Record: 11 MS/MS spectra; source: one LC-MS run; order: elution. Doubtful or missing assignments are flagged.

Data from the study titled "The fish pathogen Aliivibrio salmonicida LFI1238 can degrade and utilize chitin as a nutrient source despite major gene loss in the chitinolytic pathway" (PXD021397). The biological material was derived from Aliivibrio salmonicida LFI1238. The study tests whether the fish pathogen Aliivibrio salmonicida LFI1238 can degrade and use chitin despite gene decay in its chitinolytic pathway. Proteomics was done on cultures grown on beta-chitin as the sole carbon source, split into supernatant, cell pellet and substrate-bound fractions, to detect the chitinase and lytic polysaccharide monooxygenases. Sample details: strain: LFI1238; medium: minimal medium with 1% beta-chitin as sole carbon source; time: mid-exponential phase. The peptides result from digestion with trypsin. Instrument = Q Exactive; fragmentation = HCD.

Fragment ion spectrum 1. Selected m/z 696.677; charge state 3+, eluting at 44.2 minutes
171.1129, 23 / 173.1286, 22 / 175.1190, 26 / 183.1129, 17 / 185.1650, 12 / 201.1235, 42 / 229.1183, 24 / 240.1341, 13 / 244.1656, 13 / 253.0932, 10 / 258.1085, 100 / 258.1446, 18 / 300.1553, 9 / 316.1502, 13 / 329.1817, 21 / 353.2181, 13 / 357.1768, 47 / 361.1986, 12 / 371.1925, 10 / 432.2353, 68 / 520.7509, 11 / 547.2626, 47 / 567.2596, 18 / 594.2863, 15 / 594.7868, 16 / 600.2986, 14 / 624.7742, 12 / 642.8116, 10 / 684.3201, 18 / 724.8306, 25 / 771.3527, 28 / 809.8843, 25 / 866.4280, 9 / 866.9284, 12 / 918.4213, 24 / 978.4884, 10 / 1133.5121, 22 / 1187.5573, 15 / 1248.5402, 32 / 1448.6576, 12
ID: GAEVIGISIDSQFSHN[+0.9840]AWR
Certainty: secure, 99%
Chemical formula: C92H138N26O30
Calculated mass: 2087.0072 Da
From protein: Thioredoxin peroxidase (VSAL_I2441, B6EK71)
Organism: Aliivibrio salmonicida
Residues the ladder does not order: G1-E3, G6-I7, S8-I9, S11-Q12
Peak assignments: 171.1129 is internal IG, 173.1286 is internal IS-CO, 175.1190 is y1, 183.1129 is internal IS-H2O, 201.1235 is internal IS, 229.1183 is internal EV, 240.1341 is internal GIS-H2O, 253.0932 is internal HN[+0.9840], 258.1085 is b3, 258.1446 is internal GIS, 300.1553 is internal AEV, 316.1502 is internal SID, 329.1817 is a4, 357.1768 is b4, 361.1986 is y2, 432.2353 is y3, 547.2626 is y4, 567.2596 is y9++, 624.7742 is y10++, 684.3201 is y5, 724.8306 is y12++, 771.3527 is y6, 809.8843 is y14++, 866.4280 is y15++, 866.9284 is y15++ M+1, 918.4213 is y7, 1133.5121 is y9, 1248.5402 is y10, 1448.6576 is y12

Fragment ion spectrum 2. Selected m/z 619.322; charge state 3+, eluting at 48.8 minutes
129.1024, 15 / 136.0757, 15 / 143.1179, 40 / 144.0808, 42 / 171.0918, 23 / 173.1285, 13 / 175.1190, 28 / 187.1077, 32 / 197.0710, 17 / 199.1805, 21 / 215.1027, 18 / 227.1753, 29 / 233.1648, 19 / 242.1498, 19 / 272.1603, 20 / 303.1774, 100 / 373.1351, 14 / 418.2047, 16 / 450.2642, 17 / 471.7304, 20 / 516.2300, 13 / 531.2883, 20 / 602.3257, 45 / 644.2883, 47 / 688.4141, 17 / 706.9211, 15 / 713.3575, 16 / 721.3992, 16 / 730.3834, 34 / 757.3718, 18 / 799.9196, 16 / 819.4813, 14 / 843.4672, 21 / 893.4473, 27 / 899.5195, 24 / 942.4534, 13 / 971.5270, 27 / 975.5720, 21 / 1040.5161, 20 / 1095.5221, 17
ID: [+57.0215]-LTDEQIQGALQALDQR
Certainty: favoured, 75%
Alternative assignments: other - outside chance, 25%
Peak assignments: 143.1179 is a1, 175.1190 is y1, 242.1498 is internal QI, 272.1603 is b2, 303.1774 is y2, 373.1351 is internal DEQ, 418.2047 is y3, 516.2300 is b4, 531.2883 is y4, 602.3257 is y5, 644.2883 is b5, 713.3575 is y6-NH3, 730.3834 is y6, 757.3718 is b6, 843.4672 is y7, 942.4534 is b8, 971.5270 is y9

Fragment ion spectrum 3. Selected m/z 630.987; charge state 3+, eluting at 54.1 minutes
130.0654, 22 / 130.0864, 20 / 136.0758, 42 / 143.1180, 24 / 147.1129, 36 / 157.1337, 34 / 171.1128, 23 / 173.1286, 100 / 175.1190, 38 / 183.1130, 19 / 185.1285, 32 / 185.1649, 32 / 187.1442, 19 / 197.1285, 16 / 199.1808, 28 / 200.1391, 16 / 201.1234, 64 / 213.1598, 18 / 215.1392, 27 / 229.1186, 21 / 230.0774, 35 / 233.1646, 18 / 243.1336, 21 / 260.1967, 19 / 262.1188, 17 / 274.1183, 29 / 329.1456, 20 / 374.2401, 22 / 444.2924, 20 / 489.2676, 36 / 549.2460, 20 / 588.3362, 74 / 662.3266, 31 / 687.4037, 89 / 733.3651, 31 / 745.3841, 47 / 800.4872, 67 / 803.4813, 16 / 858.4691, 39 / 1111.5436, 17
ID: SLNDN[+0.9840]GFNDILVVDNLK
Certainty: favoured, 65%
Alternative assignments: SLNDNGFN[+0.9840]DILVVDNLK - outside chance, 15%; SLN[+0.9840]DNGFNDILVVDNLK - outside chance, 10%
The fragments leave the site open.
From protein: ADP-L-glycero-D-manno-heptose-6-epimerase (hldD, B6EPB6)
Organism: Aliivibrio salmonicida
Peak assignments for the leading candidate: 130.0864 is y1-NH3, 147.1129 is y1, 173.1286 is a2, 183.1130 is b2-H2O, 185.1649 is internal LV-CO, 201.1234 is b2, 213.1598 is internal LV, 229.1186 is internal DI, 230.0774 is internal ND, 260.1967 is y2, 262.1188 is internal FN, 329.1456 is internal VDN, 374.2401 is y3, 489.2676 is y4, 588.3362 is y5, 687.4037 is y6, 800.4872 is y7

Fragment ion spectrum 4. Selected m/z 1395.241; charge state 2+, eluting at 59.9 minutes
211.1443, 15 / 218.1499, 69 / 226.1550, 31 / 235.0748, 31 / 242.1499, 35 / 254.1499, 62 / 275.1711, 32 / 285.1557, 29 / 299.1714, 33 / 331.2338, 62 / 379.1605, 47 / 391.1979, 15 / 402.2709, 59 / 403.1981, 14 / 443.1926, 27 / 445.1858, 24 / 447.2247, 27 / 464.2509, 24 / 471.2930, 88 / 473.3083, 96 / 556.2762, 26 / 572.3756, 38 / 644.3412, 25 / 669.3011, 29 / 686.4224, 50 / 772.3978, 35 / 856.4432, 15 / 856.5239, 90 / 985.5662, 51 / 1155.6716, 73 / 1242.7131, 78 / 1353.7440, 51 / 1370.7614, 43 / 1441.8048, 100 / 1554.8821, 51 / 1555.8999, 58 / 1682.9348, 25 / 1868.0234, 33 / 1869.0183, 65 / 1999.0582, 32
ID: ASYGIGLQMGQQLAQSGLEGLNVAAIAK selected as M+1
Certainty: secure, 99%
Chemical formula: C121H202N34O39S
Calculated mass: 2787.4589 Da
From protein: Peptidyl-prolyl cis-trans isomerase (fklB, B6ELM8)
Organism: Aliivibrio salmonicida
Residues the ladder does not order: A1-G4, I5-Q8, G10-Q11, G17-L18, G20-L21, A27-K28
Peak assignments: 218.1499 is y2, 242.1499 is internal LQ, 285.1557 is internal GLN, 299.1714 is internal GLQ, 331.2338 is y3, 379.1605 is b4, 391.1979 is internal YGIG, 402.2709 is y4, 445.1858 is internal QMGQ, 473.3083 is y5, 572.3756 is y6, 644.3412 is b7-H2O, 686.4224 is y7, 772.3978 is b8-H2O, 856.5239 is y9, 985.5662 is y10, 1155.6716 is y12, 1242.7131 is y13, 1353.7440 is y14-NH3, 1370.7614 is y14, 1441.8048 is y15, 1554.8821 is y16, 1682.9348 is y17, 1868.0234 is y19, 1869.0183 is y19 M+1, 1999.0582 is y20

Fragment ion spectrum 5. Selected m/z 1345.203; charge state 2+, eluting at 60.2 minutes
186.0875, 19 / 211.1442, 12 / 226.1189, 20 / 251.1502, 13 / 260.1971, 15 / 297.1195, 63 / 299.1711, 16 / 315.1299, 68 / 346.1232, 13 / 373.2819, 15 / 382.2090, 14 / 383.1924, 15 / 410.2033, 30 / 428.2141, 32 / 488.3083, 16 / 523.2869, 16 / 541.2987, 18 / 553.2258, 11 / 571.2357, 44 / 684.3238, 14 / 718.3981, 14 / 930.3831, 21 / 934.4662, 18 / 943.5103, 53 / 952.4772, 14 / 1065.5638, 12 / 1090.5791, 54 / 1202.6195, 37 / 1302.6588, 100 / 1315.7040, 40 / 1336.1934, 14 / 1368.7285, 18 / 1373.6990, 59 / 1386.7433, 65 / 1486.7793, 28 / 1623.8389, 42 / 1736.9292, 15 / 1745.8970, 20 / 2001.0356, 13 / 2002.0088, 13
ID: EGQILFTYLHLAPDFPQTEDLIK selected as M+1
Certainty: secure, 99%
Chemical formula: C126H190N28O37
Calculated mass: 2687.3847 Da
From protein: Alanine dehydrogenase (aladh, B6ENN0)
Organism: Aliivibrio salmonicida
Residues the ladder does not order: E1-Q3, T7-Y8, P13-D14, P16-Q17, T18-E19, I22-K23
Peak assignments: 186.0875 is internal GQ, 226.1189 is internal PQ, 251.1502 is internal LH, 260.1971 is y2, 297.1195 is b3-H2O, 299.1711 is internal GQI, 315.1299 is b3, 346.1232 is internal TED, 373.2819 is y3, 410.2033 is b4-H2O, 428.2141 is b4, 488.3083 is y4, 523.2869 is b5-H2O, 541.2987 is b5, 571.2357 is internal PQTED, 684.3238 is internal PQTEDL, 718.3981 is y6, 934.4662 is b8-H2O, 943.5103 is y8, 952.4772 is b8, 1065.5638 is b9, 1090.5791 is y9, 1202.6195 is b10, 1302.6588 is y11, 1315.7040 is b11, 1336.1934 is precursor-NH3++, 1368.7285 is b12-H2O, 1373.6990 is y12, 1386.7433 is b12, 1486.7793 is y13, 1623.8389 is y14, 1736.9292 is y15, 1745.8970 is b15, 2001.0356 is y17

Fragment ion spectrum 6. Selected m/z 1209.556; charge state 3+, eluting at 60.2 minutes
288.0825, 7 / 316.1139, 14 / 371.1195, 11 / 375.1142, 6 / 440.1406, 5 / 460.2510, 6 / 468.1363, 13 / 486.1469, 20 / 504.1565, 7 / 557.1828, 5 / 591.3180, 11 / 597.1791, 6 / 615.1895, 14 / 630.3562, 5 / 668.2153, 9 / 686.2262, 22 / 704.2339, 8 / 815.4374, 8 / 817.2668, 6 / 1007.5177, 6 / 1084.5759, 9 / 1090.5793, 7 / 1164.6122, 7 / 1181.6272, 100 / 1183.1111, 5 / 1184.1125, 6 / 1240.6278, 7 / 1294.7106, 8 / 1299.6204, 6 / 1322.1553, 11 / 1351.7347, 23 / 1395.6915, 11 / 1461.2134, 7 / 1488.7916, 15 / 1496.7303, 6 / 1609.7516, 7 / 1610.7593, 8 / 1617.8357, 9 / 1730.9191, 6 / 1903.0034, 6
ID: ESGDDEAMFYDADYITALEHGLPPTAGQGIGIDR selected as M+2
Certainty: secure, 99%
Chemical formula: C157H234N40O57S
Calculated mass: 3623.6362 Da
From protein: Lysine--tRNA ligase (lysS, B6EMX2)
Organism: Aliivibrio salmonicida
Residues the ladder does not order: E1-D5, A12-I15, T16-A17, P24-A26, G27-Q28, G29-I30, G31-R34
Peak assignments: 288.0825 is internal GDD, 316.1139 is internal DEA, 371.1195 is b4-H2O, 375.1142 is internal SGDD, 460.2510 is y4, 486.1469 is b5-H2O, 504.1565 is b5, 591.3180 is y12++, 615.1895 is b6-H2O, 630.3562 is y6, 686.2262 is b7-H2O, 704.2339 is b7, 815.4374 is y8, 817.2668 is b8-H2O, 1084.5759 is y11, 1181.6272 is y12, 1183.1111 is y23++, 1240.6278 is y24++, 1294.7106 is y13, 1322.1553 is y25++, 1351.7347 is y14, 1395.6915 is y26++, 1461.2134 is y27++, 1488.7916 is y15, 1496.7303 is y28++, 1609.7516 is y30-H2O++, 1617.8357 is y16, 1730.9191 is y17, 1903.0034 is y19

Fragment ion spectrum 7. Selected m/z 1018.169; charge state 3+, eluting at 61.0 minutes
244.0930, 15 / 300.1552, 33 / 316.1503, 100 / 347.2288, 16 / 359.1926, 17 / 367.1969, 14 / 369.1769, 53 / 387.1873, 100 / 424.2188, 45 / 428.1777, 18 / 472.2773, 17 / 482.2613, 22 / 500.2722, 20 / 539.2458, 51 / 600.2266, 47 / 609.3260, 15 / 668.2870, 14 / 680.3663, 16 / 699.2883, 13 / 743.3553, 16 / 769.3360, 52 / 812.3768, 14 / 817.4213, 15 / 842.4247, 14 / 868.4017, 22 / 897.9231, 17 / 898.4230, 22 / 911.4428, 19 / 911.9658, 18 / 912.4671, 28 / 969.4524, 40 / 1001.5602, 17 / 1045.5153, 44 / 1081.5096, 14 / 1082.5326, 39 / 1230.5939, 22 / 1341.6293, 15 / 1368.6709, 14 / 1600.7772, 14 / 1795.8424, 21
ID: SIDAIVDITNYVM[+15.9949]LEQGQPMHAFDLSK selected as M+1
Certainty: probable, 90%
Chemical formula: C134H211N33O44S2
Calculated mass: 3050.4729 Da
From protein: Phenylalanine--tRNA ligase beta subunit (pheT, B6EN07)
Organism: Aliivibrio salmonicida
Residues the ladder does not order: S1-D3, V6-M13, L14-Q16, G17-Q18, P19-M20, F23-D24, L25-K27
Peak assignments: 300.1552 is internal IDA, 316.1503 is b3, 347.2288 is y3, 359.1926 is a4, 369.1769 is b4-H2O, 387.1873 is b4, 472.2773 is a5, 482.2613 is b5-H2O, 500.2722 is b5, 609.3260 is y5, 680.3663 is y6, 699.2883 is internal PMHAFD, 817.4213 is y7, 1045.5153 is y9, 1230.5939 is y11, 1341.6293 is y12-NH3, 1368.6709 is y24++, 1600.7772 is y14

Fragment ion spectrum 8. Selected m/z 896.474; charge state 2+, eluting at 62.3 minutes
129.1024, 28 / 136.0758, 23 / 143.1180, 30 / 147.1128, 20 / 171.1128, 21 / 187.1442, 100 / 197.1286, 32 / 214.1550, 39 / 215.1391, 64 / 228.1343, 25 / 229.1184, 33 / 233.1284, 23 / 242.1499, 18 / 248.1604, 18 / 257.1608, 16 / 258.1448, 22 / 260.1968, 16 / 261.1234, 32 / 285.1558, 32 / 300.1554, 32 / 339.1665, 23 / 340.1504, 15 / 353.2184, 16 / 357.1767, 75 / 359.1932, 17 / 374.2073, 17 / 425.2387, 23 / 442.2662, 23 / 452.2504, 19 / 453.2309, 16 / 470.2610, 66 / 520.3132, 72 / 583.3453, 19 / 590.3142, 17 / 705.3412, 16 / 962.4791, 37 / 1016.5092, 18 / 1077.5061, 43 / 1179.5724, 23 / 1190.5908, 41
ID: TIINGLYSDFFPYLK selected as M+1
Certainty: secure, 98%
Chemical formula: C88H127N17O23
Calculated mass: 1789.9291 Da
From protein: Iron ion ABC transporter, periplasmic component (VSAL_p320_27, B6ET68)
Organism: Aliivibrio salmonicida
Residues the ladder does not order: T1-I2, I3-N4, G5-L6, S8-F11, P12-Y13
Peak assignments: 129.1024 is y1-H2O, 136.0758 is immonium Y, 147.1128 is y1, 187.1442 is a2, 197.1286 is b2-H2O, 215.1391 is b2, 260.1968 is y2, 285.1558 is internal ING, 374.2073 is internal PYL, 425.2387 is b4-NH3, 442.2662 is b4, 520.3132 is y4, 1016.5092 is y8, 1179.5724 is y9

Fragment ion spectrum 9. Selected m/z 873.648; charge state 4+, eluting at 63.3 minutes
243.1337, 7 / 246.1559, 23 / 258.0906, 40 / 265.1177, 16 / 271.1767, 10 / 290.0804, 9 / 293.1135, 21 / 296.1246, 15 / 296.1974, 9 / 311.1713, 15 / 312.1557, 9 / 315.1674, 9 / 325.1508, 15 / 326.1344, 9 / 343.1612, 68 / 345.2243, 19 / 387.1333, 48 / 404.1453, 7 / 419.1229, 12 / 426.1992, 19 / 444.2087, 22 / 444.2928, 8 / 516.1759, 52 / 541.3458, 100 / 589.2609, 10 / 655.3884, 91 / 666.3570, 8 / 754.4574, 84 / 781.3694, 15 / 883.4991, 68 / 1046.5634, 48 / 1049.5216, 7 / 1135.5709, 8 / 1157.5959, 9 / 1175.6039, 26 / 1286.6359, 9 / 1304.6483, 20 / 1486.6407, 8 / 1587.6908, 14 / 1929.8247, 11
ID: NDLTYAENFLHM[+15.9949]MFANPC[+57.0215]EEYEVNPVVAR selected as M+2
Certainty: uncertain, 45%
Alternative assignments: NDLTYAENFLHMM[+15.9949]FANPC[+57.0215]EEYEVNPVVAR selected as M+2 - uncertain, 40%; other - outside chance, 15%
The fragments leave the site open.
From protein: Citrate synthase (gltA, B6EHU9)
Organism: Aliivibrio salmonicida
Peak assignments for the leading candidate: 246.1559 is y2, 258.0906 is internal PC[+57.0215], 265.1177 is internal TY, 271.1767 is y5++, 290.0804 is internal C[+57.0215]E, 293.1135 is internal EY, 296.1974 is internal PVV, 311.1713 is internal VNP, 315.1674 is a3, 325.1508 is b3-H2O, 326.1344 is b3-NH3, 343.1612 is b3, 345.2243 is y3, 387.1333 is internal PC[+57.0215]E, 419.1229 is internal C[+57.0215]EE, 426.1992 is b4-H2O, 444.2087 is b4, 444.2928 is y4, 516.1759 is internal PC[+57.0215]EE, 541.3458 is y5, 589.2609 is b5-H2O, 655.3884 is y6, 754.4574 is y7, 781.3694 is y13++, 883.4991 is y8, 1046.5634 is y9, 1157.5959 is y10-H2O, 1175.6039 is y10, 1286.6359 is y11-H2O, 1304.6483 is y11

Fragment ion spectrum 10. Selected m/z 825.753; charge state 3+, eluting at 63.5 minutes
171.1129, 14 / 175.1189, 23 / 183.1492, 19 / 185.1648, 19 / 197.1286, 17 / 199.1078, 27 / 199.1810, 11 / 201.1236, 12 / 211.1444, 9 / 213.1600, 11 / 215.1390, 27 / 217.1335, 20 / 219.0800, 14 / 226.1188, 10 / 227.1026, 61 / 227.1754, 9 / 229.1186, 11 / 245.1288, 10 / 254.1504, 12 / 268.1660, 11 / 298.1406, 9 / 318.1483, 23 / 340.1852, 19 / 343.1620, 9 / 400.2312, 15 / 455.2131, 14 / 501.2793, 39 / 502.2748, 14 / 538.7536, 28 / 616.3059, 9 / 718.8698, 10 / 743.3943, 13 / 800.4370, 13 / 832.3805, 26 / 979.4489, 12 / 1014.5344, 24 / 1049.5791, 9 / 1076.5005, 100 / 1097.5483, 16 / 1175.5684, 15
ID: M[+15.9949]AVLAGLGAVDWVVPFSEDTPQR selected as M+1
Certainty: secure, 99%
Chemical formula: C111H172N28O34S
Calculated mass: 2473.2311 Da
From protein: Bifunctional protein HldE (hldE, B6ELZ7)
Organism: Aliivibrio salmonicida
Residues the ladder does not order: M1-A2, L4-A5, G6-A9, V10-D11, W12-V13, S17-E18, P21-Q22
Peak assignments: 171.1129 is internal AV, 175.1189 is y1, 185.1648 is internal VL-CO, 197.1286 is internal VP, 199.1078 is internal TP, 213.1600 is internal VL, 217.1335 is internal PF-CO, 219.0800 is b2, 226.1188 is internal PQ, 245.1288 is internal PF, 254.1504 is b3-CH4SO, 318.1483 is b3, 343.1620 is internal GAVD, 400.2312 is y3, 501.2793 is y4, 502.2748 is b5, 538.7536 is y9++, 616.3059 is y5, 800.4370 is b9, 832.3805 is y7, 979.4489 is y8, 1014.5344 is b11, 1076.5005 is y9, 1175.5684 is y10

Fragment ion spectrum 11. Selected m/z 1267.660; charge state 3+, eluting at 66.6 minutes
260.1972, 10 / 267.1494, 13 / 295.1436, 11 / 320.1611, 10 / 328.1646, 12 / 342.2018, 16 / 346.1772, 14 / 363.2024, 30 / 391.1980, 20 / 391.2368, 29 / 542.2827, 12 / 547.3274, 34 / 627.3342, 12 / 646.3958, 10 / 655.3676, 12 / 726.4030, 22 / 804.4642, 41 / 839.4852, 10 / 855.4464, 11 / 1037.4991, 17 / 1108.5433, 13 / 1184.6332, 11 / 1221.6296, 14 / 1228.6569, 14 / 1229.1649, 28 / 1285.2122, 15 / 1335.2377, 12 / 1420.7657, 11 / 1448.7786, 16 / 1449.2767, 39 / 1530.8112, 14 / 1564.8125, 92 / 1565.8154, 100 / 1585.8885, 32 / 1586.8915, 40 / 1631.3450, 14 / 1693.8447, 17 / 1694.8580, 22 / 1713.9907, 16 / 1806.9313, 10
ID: ATAFFNSYGGN[+0.9840]VIAQNSGLGDKPSLEELIGTVGVMLK selected as M+2
Certainty: uncertain, 55%
Alternative assignments: ATAFFNSYGGNVIAQNSGLGDKPSLEELIGTVGVMLK selected as M+3 - outside chance, 15%; ATAFFNSYGGNVIAQN[+0.9840]SGLGDKPSLEELIGTVGVMLK selected as M+2 - outside chance, 10%; other - outside chance, 20%
Either deamidation, or the instrument picked a heavier isotope.
From protein: ATP synthase gamma chain (atpG, B6EHG5)
Organism: Aliivibrio salmonicida
Peak assignments for the leading candidate: 260.1972 is y2, 267.1494 is internal FF-CO, 295.1436 is internal FF, 320.1611 is internal TAF, 363.2024 is a4, 391.1980 is b4, 391.2368 is y3, 547.3274 is y5, 646.3958 is y6, 804.4642 is y8, 1184.6332 is y23-NH3++, 1228.6569 is y24++, 1229.1649 is y24++ M+1, 1285.2122 is y25++, 1420.7657 is y28++, 1449.2767 is y29++, 1530.8112 is y30++, 1565.8154 is y31-NH3++, 1585.8885 is y15, 1586.8915 is y15 M+1, 1631.3450 is y32++, 1713.9907 is y16